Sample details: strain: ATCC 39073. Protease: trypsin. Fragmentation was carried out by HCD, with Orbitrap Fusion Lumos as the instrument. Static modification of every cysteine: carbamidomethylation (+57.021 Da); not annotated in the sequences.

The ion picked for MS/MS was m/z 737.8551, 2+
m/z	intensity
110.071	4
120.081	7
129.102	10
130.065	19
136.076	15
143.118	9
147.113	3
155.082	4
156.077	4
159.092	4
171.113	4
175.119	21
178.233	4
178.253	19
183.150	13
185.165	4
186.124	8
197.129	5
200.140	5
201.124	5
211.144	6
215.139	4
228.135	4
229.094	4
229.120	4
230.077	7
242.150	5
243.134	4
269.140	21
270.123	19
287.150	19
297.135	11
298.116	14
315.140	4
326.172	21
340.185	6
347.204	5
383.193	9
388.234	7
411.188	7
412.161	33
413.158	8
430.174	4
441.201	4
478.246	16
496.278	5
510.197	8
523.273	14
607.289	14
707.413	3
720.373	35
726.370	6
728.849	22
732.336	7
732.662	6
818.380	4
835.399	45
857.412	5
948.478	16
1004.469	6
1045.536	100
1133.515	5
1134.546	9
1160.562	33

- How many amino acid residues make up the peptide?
  12 residues long.

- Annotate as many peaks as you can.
  1045.536: y9, 835.399: y7, 720.373: y6, 412.161: b3-18, 1160.562: y10, 728.849: p-18^2+, 326.172: internal-DPL, 175.119: y1, 287.150: a2, 948.478: y8, 478.246: y4, 523.273: y9^2+, 607.289: y5, 298.116: b2-17, 183.150: internal-PL-28, 297.135: b2-18, 510.197: b4-17, 211.144: internal-PL, 347.204: y3, 201.124: internal-LD-28, 215.139: internal-LE-28, 430.174: b3, 243.134: internal-LE, 159.092: imm W, 229.120: internal-LD, 441.201: internal-DPLD, 818.380: y7-17

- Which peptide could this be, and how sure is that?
  QWDPLDLEMTAR
Estimated probability: 99%

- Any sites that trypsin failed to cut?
  Missed sites: 0.

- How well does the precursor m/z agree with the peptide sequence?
  That is an error of +2.3 ppm, since the calculated m/z is 737.8534.

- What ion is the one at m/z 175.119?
  The peak at m/z 175.119 is y1: the last residue (R), charge 1+.